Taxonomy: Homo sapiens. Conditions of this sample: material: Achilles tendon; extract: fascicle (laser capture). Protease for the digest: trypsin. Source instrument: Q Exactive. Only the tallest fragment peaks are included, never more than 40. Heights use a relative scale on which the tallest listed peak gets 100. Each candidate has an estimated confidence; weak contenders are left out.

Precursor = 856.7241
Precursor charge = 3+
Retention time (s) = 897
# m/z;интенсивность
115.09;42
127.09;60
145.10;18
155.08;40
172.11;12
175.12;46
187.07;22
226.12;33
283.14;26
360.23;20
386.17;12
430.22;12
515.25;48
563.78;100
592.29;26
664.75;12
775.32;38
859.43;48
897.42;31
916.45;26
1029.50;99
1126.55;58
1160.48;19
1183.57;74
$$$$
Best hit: no confident match